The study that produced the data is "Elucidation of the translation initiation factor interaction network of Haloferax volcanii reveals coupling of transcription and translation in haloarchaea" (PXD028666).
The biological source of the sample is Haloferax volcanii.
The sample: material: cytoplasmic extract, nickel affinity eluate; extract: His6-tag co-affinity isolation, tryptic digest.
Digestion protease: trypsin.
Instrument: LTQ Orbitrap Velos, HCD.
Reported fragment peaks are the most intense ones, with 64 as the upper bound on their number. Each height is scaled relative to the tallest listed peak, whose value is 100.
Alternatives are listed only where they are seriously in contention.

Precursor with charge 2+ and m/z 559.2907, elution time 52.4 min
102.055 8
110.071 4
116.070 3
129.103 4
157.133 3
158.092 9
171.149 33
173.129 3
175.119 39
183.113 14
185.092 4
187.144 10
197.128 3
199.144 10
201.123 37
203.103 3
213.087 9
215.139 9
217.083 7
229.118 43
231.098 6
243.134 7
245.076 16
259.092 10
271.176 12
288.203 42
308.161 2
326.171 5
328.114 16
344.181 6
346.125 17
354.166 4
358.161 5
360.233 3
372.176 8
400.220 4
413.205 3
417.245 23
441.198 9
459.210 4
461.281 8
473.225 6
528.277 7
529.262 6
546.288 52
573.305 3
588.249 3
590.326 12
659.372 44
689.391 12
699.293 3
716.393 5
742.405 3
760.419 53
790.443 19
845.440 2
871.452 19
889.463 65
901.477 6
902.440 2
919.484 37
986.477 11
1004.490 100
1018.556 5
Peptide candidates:
- IDETIEEIR, probability 0.99
Mods: none; Monoisotopic mass: 1116.5663 Da; Bonds covered: 8 of 8; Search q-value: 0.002; Measured neutral mass: 1116.567 Da; Residues whose order the peaks leave open: none
Marked peaks:
102.055 8 imm(E)
110.071 4 none
116.070 3 none
129.103 4 none
157.133 3 none
158.092 9 y1-NH3
171.149 33 none
173.129 3 none
175.119 39 y1
183.113 14 none
185.092 4 none
187.144 10 int TI-CO
197.128 3 int TI-H2O
199.144 10 none
201.123 37 a2
203.103 3 int ET-CO
213.087 9 int ET-H2O
215.139 9 int TI
217.083 7 int DE-CO
229.118 43 b2
231.098 6 int ET
243.134 7 int IE
245.076 16 int DE
259.092 10 int EE
271.176 12 y2-NH3
288.203 42 y2
308.161 2 none
326.171 5 int ETI-H2O
328.114 16 int DET-H2O
344.181 6 int ETI
346.125 17 int DET
354.166 4 int IEE-H2O
358.161 5 b3
360.233 3 none
372.176 8 int IEE
400.220 4 y3-NH3
413.205 3 none
417.245 23 y3
441.198 9 b4-H2O
459.210 4 b4
461.281 8 none
473.225 6 int ETIE
528.277 7 y4-H2O
529.262 6 y4-NH3
546.288 52 y4
573.305 3 none
588.249 3 none
590.326 12 none
659.372 44 y5
689.391 12 none
699.293 3 none
716.393 5 none
742.405 3 y6-H2O
760.419 53 y6
790.443 19 none
845.440 2 none
871.452 19 y7-H2O
889.463 65 y7
901.477 6 none
902.440 2 none
919.484 37 none
986.477 11 y8-H2O
1004.490 100 y8
1018.556 5 none